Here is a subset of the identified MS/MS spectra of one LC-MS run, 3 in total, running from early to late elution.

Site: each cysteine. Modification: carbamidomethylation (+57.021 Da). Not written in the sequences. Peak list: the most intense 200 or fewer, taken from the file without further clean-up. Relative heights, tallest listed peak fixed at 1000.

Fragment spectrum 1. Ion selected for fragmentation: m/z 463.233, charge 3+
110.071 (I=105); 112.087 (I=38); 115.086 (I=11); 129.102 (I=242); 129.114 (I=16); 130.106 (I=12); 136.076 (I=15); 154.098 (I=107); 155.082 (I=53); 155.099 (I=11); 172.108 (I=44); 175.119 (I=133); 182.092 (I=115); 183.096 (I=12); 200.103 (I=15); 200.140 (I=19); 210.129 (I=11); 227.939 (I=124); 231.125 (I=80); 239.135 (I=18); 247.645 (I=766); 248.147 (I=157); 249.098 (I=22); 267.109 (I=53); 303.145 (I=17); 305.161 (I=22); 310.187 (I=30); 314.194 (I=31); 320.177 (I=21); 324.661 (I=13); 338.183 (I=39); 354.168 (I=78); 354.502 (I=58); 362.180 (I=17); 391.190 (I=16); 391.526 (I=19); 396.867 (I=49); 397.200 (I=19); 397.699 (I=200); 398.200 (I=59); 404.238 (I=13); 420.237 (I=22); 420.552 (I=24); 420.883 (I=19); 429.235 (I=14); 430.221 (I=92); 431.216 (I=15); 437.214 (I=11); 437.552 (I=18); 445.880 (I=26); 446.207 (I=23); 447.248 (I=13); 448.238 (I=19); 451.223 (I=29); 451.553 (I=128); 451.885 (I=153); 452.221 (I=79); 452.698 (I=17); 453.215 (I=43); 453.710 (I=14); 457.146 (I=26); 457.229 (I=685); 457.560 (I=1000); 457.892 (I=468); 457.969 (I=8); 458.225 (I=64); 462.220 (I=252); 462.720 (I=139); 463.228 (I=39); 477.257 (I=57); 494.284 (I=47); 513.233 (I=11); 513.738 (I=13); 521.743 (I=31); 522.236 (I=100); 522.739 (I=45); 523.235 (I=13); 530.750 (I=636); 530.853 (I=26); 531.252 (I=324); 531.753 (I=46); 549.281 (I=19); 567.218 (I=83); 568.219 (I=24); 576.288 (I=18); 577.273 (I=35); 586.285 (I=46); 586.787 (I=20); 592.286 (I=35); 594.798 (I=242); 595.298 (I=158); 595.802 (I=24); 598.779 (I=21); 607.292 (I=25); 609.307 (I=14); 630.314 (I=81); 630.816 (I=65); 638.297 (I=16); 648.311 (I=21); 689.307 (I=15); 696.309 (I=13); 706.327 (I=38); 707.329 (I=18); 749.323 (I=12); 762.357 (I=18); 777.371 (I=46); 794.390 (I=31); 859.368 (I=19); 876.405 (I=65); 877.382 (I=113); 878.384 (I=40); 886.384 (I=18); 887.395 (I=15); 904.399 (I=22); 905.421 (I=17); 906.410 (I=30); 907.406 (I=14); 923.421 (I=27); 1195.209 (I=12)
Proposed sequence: QAKHEANDYRR (0.99)
Fragment annotation:
  457.560 p-NH3+++
  247.645 y3++
  457.229 p-H2O+++
  530.750 y8++
  457.892 p-NH3+++ iso1
  531.252 y8++ iso1
  594.798 y9++
  397.699 y6++
  595.298 y9++ iso1
  248.147 y3++ iso1
  175.119 y1
  182.092 b2-H2O
  877.382 b8-NH3
  110.071 imm(H)
  522.236 y8-NH3++
  630.314 y10++
  354.168 y8+++
  876.405 b8-H2O
  630.816 y10++ iso1
  458.225 p-NH3+++ iso2
  398.200 y6++ iso1
  354.502 y8+++ iso1
  477.257 y3-NH3
  267.109 HE internal
  396.867 y9+++
  494.284 y3
  586.285 y9-NH3++
  531.753 y8++ iso2
  777.371 y6-NH3
  522.739 y8-NH3++ iso1
  172.108 a2
  453.215 y7-H2O++
  878.384 b8-NH3 iso1
  112.087 imm(R-NH3)
  706.327 y5-NH3
  577.273 b5-NH3
  592.286 y4-NH3
  794.390 y6
  314.194 y2-NH3
  521.743 y8-H2O++
  310.187 b3-H2O
  906.410 y7-NH3
  607.292 b10++
  595.802 y9++ iso2
  305.161 y4++
  249.098 HE-H2O internal
  648.311 b6-NH3
  598.779 b10-NH3++
  586.787 y9-NH3++ iso1
  200.140 AK internal
  397.200 y9+++ iso1
  762.357 b7-NH3
  239.135 y3-NH3++
  707.329 y5-NH3 iso1
  576.288 b5-H2O
  905.421 y7-H2O
  362.180 y5++
  129.114 imm(R)
  200.103 b2
  136.076 imm(Y)
  453.710 y7-NH3++
  609.307 y4
  907.406 y7-NH3 iso1
  447.248 b4-H2O
  324.661 b6-NH3++
  183.096 b2-H2O iso1

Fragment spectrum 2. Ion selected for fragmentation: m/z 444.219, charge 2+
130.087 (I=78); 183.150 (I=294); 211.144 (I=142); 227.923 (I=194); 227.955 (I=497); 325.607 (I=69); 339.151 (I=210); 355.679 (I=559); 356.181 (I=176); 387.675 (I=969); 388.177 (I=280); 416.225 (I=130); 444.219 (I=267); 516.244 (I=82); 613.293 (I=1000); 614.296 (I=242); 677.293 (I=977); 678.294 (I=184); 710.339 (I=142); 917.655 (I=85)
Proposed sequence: IPPEEM[Oxidation]R (0.90)
Fragment annotation:
  613.293 y5-CH4SO
  677.293 y5
  387.675 y6++
  355.679 y6-CH4SO++
  183.150 a2
  388.177 y6++ iso1
  444.219 p++
  614.296 y5-CH4SO iso1
  339.151 y5++
  678.294 y5 iso1
  356.181 y6-CH4SO++ iso1
  211.144 b2
  516.244 y4-CH4SO

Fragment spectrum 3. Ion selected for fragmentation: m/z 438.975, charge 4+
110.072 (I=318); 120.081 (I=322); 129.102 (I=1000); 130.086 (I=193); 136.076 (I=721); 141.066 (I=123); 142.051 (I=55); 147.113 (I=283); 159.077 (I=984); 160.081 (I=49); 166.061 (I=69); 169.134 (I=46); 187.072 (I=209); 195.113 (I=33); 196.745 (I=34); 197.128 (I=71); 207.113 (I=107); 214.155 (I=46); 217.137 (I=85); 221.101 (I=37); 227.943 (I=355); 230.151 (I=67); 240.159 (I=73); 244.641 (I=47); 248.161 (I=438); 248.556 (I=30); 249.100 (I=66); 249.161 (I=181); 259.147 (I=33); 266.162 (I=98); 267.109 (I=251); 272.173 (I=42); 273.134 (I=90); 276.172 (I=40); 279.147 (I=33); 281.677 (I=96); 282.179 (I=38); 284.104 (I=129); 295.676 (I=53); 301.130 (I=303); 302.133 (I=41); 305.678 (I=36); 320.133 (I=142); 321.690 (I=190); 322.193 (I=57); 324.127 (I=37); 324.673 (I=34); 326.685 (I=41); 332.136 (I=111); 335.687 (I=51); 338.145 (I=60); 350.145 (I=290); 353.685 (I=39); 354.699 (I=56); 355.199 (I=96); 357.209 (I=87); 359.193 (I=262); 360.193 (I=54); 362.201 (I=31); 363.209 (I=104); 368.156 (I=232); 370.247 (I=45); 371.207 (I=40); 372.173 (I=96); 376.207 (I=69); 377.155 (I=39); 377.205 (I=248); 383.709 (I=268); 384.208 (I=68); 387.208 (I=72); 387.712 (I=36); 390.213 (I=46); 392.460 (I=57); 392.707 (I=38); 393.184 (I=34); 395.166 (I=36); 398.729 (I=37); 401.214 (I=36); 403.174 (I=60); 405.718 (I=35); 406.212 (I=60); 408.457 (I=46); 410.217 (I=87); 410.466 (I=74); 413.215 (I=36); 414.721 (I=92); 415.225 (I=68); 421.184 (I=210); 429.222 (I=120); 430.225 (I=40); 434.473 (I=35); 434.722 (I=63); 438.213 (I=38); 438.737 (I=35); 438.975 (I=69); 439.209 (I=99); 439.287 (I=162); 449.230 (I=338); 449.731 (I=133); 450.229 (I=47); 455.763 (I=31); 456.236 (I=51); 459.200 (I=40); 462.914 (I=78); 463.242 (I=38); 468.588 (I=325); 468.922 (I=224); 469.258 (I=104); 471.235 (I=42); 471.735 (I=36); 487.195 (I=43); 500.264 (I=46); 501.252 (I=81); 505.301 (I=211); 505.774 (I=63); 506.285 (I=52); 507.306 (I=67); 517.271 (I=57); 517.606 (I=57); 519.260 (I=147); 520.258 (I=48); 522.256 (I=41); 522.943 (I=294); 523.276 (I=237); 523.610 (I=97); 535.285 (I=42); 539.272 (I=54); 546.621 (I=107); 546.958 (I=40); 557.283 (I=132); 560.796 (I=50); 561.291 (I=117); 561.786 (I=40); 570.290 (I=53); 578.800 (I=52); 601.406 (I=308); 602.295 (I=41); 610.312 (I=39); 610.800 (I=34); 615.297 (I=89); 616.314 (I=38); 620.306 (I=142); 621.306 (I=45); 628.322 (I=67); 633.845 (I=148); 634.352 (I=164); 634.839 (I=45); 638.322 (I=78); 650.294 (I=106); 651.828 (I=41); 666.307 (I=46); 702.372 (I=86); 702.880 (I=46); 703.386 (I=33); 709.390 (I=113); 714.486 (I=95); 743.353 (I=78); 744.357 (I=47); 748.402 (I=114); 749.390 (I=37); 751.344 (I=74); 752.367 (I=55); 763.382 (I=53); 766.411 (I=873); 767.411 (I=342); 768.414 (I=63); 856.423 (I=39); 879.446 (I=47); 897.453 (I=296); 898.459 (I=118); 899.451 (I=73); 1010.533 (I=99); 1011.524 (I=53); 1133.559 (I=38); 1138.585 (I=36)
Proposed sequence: DAYHKQIMGGFKETK (0.99)
Fragment annotation:
  129.102 y1-H2O
  159.077 a2
  766.411 y7
  136.076 imm(Y)
  248.161 y2
  767.411 y7 iso1
  449.230 y8++
  468.588 y12+++
  120.081 imm(F)
  110.072 imm(H)
  301.130 YH internal
  897.453 y8
  522.943 y13+++
  147.113 y1
  383.709 y7++
  359.193 y3-H2O
  377.205 y3
  523.276 y13+++ iso1
  468.922 y12+++ iso1
  505.301 y4
  187.072 b2
  130.086 y1-NH3
  249.161 y2 iso1
  634.352 y5-H2O
  633.845 y11++
  449.731 y8++ iso1
  557.283 YHKQ internal
  429.222 YHK internal
  898.459 y8 iso1
  561.291 y10-NH3++
  748.402 y7-H2O
  709.390 y6
  546.621 y14+++
  469.258 y12+++ iso2
  1010.533 y9
  266.162 HK internal
  523.610 y13+++ iso2
  355.199 y6++
  372.173 b6++
  273.134 YH-CO internal
  615.297 b5
  410.217 y14++++
  702.372 y12++
  743.353 b6
  410.466 y14++++ iso1
  438.975 p++++
  384.208 y7++ iso1
  230.151 y2-H2O
  507.306 HKQI internal
  505.774 y9++
  434.722 p-NH3++++
  768.414 y7 iso2
  392.460 y13++++
  360.193 y3-H2O iso1
  560.796 y10-H2O++
  160.081 a2 iso1
  744.357 b6 iso1
  879.446 y8-H2O
  244.641 y4-NH3++
  450.229 y8++ iso2
  390.213 GGFK internal
  702.880 y12++ iso1
  500.264 AYHK internal
  370.247 KQI internal
  487.195 b4
  326.685 y5++
  302.133 YH internal iso1
  430.225 YHK internal iso1
  459.200 a4
  546.958 y14+++ iso1
  276.172 FK internal
  856.423 b7
  392.707 y13++++ iso1
  749.390 y7-NH3
  1138.585 y10
  434.473 p-H2O++++
  703.386 y12++ iso2

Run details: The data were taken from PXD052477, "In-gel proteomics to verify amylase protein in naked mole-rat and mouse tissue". Organisms in this study: Mus musculus and Heterocephalus glaber. The study asks how naked mole-rat hearts handle glycogen under anoxia and whether amylase protein is present in naked mole-rat and mouse organs. Heart, liver and brain homogenates from both species were separated by SDS-PAGE, and bands in the expected amylase size ranges were excised and analysed by proteomics to verify amylase. Protease used: trypsin. Fragmentation by HCD; spectra measured on Orbitrap Exploris 480.